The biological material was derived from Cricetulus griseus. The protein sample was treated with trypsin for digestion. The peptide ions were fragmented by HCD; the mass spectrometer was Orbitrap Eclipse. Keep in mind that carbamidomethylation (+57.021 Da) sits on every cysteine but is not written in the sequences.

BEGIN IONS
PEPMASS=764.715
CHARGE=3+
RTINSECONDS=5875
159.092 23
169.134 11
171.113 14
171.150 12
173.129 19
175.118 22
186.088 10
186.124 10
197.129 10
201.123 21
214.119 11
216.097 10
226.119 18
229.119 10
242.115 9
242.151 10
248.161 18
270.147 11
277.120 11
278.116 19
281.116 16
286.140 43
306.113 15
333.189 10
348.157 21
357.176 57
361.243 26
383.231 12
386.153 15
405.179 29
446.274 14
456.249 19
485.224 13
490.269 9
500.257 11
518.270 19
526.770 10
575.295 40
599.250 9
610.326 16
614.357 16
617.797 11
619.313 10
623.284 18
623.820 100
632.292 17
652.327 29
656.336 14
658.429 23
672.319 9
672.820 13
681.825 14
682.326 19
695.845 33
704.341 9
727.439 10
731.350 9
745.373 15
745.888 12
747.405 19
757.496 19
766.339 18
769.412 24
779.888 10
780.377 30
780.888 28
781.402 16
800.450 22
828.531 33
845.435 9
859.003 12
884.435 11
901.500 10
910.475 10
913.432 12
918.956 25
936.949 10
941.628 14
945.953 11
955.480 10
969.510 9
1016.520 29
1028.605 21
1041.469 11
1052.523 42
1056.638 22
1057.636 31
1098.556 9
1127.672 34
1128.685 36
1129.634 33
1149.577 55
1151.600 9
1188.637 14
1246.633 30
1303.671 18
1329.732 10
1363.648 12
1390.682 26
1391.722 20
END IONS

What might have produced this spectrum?
ADVAVFEAVSGPPPADLCHALR 99%

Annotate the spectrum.
623.820 y11^2, 357.176 b4, 1149.577 y10, 286.140 b3, 1052.523 y9, 575.295 y10^2, 695.845 y13^2, 1246.633 y11, 652.327 y12^2, 780.888 y15^2, 1390.682 y13, 918.956 y17^2, 769.412 y6, 175.118 y1, 348.157 internal FEA, 456.249 b5, 1303.671 y12, 745.373 y14^2, 656.336 y5, 884.435 y7, 955.480 y8, 526.770 y9^2, 242.115 internal SGP, 845.435 y16^2

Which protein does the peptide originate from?
Elongation factor 1-beta (Eef1b2, A0A3L7IBK4), residues 33 to 54 (shared; other genes: 1).

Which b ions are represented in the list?
b3, b4 and b5.

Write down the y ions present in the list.
y1, y5, y6, y7, y8, y9, y10, y11, y12, y13, y14, y15, y16 and y17.

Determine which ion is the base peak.
The ion observed at m/z 623.820 is y11^2. It represents the last 11 residues (PPPADLCHALR), charge 2+.